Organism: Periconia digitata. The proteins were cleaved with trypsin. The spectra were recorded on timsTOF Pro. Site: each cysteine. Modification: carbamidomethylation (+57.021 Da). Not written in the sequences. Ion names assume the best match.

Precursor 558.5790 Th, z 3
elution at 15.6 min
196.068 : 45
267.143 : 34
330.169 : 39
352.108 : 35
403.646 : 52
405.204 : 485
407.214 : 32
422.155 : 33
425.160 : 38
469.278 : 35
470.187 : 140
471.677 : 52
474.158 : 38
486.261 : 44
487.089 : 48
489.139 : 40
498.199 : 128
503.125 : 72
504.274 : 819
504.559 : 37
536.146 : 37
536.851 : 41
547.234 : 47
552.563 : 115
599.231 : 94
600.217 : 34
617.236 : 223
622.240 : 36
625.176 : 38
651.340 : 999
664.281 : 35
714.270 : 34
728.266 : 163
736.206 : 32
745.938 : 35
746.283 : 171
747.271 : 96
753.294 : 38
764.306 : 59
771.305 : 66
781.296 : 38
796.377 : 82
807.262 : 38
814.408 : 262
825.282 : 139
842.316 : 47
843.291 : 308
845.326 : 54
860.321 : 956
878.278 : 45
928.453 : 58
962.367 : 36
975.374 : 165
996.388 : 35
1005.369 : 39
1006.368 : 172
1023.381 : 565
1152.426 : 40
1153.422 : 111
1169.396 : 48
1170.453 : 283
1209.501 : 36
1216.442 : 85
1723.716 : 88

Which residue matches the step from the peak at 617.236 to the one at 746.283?
Observed 129.047, residue mass 129.043, matched to glutamate (E).

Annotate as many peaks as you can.
| m/z | ion |
|---|---|
| 651.340 | y7 |
| 860.321 | b7 |
| 504.274 | y6 |
| 1023.381 | b8 |
| 405.204 | y5 |
| 843.291 | b7-17 |
| 1170.453 | b9 |
| 814.408 | y8 |
| 617.236 | b5 |
| 1006.368 | b8-17 |
| 746.283 | b6 |
| 728.266 | b6-18 |
| 470.187 | b4-18 |
| 1153.422 | b9-17 |
| 599.231 | b5-18 |
| 764.306 | b14(2+) |
| 928.453 | y9 |
| 842.316 | b7-18 |
| 486.261 | y6-18 |
| 489.139 | internal-DDEE |
| 1152.426 | b9-18 |
| 330.169 | y4-18 |
| 1005.369 | b8-18 |
| 600.217 | b5-17 |
| 422.155 | b7-17(2+) |

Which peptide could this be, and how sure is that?
* KDDEEENYFVGSGGK (confidence 99%)

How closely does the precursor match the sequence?
Theoretical m/z 558.5812; mass error -3.9 ppm.

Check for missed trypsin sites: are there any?
No cut occurred after K1, so the count is 1.

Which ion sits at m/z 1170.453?
The peak at m/z 1170.453 is b9: the first 9 residues (KDDEEENYF), charge 1+.

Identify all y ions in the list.
y5, y6, y7, y8 and y9.